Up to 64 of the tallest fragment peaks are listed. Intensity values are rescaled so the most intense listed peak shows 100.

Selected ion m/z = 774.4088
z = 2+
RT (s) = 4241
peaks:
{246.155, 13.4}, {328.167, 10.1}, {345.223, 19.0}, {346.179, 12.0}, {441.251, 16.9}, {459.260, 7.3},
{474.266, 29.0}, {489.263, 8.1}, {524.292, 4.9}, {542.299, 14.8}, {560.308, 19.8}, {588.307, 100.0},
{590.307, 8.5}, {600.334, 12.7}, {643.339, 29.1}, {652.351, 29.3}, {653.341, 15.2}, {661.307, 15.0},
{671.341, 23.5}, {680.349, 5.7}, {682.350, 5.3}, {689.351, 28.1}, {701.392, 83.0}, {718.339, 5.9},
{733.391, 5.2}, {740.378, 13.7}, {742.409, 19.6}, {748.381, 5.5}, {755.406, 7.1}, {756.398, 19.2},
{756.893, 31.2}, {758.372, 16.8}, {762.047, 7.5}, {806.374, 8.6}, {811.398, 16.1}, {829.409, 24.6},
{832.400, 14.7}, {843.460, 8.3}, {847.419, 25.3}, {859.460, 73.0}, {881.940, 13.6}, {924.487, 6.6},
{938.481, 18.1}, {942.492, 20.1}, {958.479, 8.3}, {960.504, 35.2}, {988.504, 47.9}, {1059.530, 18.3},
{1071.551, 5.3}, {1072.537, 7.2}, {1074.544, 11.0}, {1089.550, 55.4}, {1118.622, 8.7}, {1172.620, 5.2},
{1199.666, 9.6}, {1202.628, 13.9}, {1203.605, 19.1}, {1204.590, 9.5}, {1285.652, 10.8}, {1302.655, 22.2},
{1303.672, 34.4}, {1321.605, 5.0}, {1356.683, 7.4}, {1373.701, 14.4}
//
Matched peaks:
246.155  y(2) +AR
345.223  y(3) +V
474.266  y(4) +E
588.307  y(5) +N
701.392  y(6) +I
859.460  y(8) +SA
988.504  y(9) +E
1089.550  y(10) +T
1202.628  y(11) +L
1303.672  y(12) +T
346.179  b(3) +MIT
459.260  b(4) +L
560.308  b(5) +T
689.351  b(6) +E
847.419  b(8) +SA
960.504  b(9) +I
1074.544  b(10) +N
1302.655  b(12) +EV
1373.701  b(13) +A
755.406  y(7)-NH3
643.339  y(12)-H2O++
328.167  b(3)-H2O
441.251  b(4)-H2O
542.299  b(5)-H2O
671.341  b(6)-H2O
758.372  b(7)-H2O
829.409  b(8)-H2O
942.492  b(9)-H2O
What it could be:
* MITLTESAINEVAR (near certain)
Theoretical neutral mass: 1546.8025 Da | Precursor mass error: +0.4 ppm | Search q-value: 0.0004

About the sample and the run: Proteins were proteolysed with trypsin. Instrument: LTQ Orbitrap Velos; fragmentation: CID.